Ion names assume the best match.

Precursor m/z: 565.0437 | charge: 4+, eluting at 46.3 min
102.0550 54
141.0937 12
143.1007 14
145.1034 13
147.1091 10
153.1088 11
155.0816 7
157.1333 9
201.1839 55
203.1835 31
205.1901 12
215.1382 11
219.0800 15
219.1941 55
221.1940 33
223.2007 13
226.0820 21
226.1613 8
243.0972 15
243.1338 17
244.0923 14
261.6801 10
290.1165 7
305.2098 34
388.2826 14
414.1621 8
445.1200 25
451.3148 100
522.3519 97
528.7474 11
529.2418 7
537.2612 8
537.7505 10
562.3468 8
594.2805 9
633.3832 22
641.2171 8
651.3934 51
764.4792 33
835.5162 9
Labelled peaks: 102.0550 (Imm-E), 215.1382 (int(LE-CO)), 219.0800 (int(M[Oxidation]A)), 226.0820 (int(EN-H2O)), 226.1613 (y1 2+), 243.0972 (b2), 243.1338 (int(LE)), 244.0923 (int(EN)), 261.6801 (y2 2+), 290.1165 (int(M[Oxidation]AA)), 305.2098 (intact tag), 414.1621 (b4), 451.3148 (y1), 522.3519 (y2), 562.3468 (int(EK[iTRAQ8plex])), 594.2805 (b8-NH3 2+), 633.3832 (y3-H2O), 651.3934 (y3), 764.4792 (y4), 835.5162 (y5)
Putative peptide: [Acetyl]-AENGDNEK[iTRAQ8plex]M[Oxidation]AALEAK[iTRAQ8plex] (prob. 99%)
Modifications: acetylation on the N-terminus, an iTRAQ 8-plex tag on K8, oxidation on M9 and an iTRAQ 8-plex tag on K15
Formula: C80[13C]14H157N25[15N]2O34S
Monoisotopic mass: 2256.1517 Da
Precursor error: -2.7 ppm
Explained intensity: 60%

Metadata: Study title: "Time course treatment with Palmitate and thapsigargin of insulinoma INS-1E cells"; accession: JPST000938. The material is from Rattus rattus. Sample conditions: material: INS-1E insulinoma cells; strain: INS-1E. Protease used: trypsin. Data were collected with HCD fragmentation on LTQ Orbitrap Velos.